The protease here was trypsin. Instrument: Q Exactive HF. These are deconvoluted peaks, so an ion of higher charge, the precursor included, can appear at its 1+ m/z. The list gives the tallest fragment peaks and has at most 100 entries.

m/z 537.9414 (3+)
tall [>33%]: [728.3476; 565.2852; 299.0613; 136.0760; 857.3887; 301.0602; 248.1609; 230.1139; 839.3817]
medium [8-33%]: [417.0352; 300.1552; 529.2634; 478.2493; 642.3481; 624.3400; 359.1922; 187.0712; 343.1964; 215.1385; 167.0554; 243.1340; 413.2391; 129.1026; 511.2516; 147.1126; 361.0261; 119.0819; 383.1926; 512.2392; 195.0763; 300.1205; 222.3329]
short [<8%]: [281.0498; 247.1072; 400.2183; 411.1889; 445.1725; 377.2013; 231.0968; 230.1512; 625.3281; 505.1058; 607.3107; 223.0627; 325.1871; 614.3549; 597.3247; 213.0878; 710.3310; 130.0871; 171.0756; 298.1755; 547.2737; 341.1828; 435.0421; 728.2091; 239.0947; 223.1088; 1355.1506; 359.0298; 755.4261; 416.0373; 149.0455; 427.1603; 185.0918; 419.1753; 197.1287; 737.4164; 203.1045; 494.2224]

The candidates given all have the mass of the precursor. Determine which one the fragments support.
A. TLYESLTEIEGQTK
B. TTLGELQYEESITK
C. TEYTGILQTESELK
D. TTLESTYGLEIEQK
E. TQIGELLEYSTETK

Answer E: TQIGELLEYSTETK. Matched b and y ions: 3 for A, 3 for B, 2 for C, 2 for D and 13 for E.

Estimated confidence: high
Ion assignments: y1-H2O = 129.10 | y1-NH3 = 130.09 | immonium Y = 136.08 | y1 = 147.11 | int. GE = 187.07 | int. TE-CO = 203.10 | b2-NH3 = 213.09 | int. EL-CO = 215.14 | b2 = 230.11 | y2-H2O = 230.15 | int. TE = 231.10 | int. EL = 243.13 | y2 = 248.16 | int. IGE = 300.16 | b3-H2O = 325.19 | b3 = 343.20 | y3-H2O = 359.19 | y3 = 377.20 | b4-NH3 = 383.19 | b4 = 400.22 | int. IGEL = 413.24 | int. STET = 419.18 | y4 = 478.25 | b5-H2O = 511.25 | b5-NH3 = 512.24 | b5 = 529.26 | y5-H2O = 547.27 | y5 = 565.29 | a6 = 614.35 | b6-H2O = 624.34 | b6-NH3 = 625.33 | b6 = 642.35 | y6-H2O = 710.33 | y6 = 728.35 | b7-H2O = 737.42 | b7 = 755.43 | y7-H2O = 839.38 | y7 = 857.39